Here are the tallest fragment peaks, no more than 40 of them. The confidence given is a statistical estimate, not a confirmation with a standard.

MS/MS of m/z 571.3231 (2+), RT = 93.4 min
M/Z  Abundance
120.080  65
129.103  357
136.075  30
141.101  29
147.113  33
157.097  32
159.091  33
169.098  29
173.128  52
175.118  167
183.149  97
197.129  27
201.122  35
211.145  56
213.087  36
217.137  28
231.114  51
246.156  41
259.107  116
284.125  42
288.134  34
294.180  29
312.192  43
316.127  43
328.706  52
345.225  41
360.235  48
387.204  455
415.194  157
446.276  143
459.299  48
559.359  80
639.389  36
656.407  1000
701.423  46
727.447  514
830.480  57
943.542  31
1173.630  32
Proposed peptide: (-17.03)-QFGVAPLTVAR, probability 99%
Elemental formula: C53H84N14O14; Error: +2.2 ppm; Share of listed intensity explained: 88%; Measured neutral mass: 1140.632 Da; Order not fixed by the main ion series: Q1-F2
Peak labels: immonium F at 120.080, int(GV-CO) at 129.103, int(AP-CO) at 141.101, int(GV) at 157.097, int(AP) at 169.098, int(TV-CO) at 173.128, y1 at 175.118, int(PL-CO) at 183.149, int(TV) at 201.122, int(PL) at 211.145, a2 at 231.114, y2 at 246.156, b2 at 259.107, a3 at 288.134, int(PLT-H2O) at 294.180, int(PLT) at 312.192, b3 at 316.127, y6++ at 328.706, y3 at 345.225, a4 at 387.204, b4 at 415.194, y4 at 446.276, y5 at 559.359, y6-NH3 at 639.389, y6 at 656.407, y7 at 727.447

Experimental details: The sample was prepared from Rattus norvegicus. The protease used was trypsin. Spectrometer: Q Exactive.